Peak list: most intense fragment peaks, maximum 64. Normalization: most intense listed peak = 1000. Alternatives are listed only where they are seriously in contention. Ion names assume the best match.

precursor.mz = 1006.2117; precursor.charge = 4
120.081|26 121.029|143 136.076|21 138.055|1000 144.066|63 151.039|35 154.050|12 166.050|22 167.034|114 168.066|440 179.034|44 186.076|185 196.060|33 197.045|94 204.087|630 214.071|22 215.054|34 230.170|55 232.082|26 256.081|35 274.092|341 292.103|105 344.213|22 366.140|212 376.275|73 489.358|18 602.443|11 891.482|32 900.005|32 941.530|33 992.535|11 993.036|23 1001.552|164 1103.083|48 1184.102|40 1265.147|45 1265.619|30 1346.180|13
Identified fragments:
376.275,y1 +K[+229.1629]
489.358,y2 +L
602.443,y3 +L
344.213,b1 +[+229.1629]-N
138.055,HexNAc fragment oxonium
144.066,HexNAc fragment oxonium
168.066,HexNAc-2H2O oxonium
186.076,HexNAc-H2O oxonium
204.087,HexNAc oxonium
366.140,HexHexNAc oxonium
900.005,Y0^2+
1001.552,Y1^2+
1103.083,Y2^2+
1184.102,Y3^2+
1265.147,Y4^2+
1346.180,Y5^2+
120.081,immonium F
230.170,cleaved tag
Best match: [+229.1629]-NTNFNFTELLK[+229.1629] with an N-glycan of about 2223 Da, composition not settled (prob. 90%)

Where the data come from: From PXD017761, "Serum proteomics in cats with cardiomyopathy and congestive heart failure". Source species: Felis catus. Conditions of this sample: material: serum. Protease: trypsin. Mass spectrometer: Q Exactive.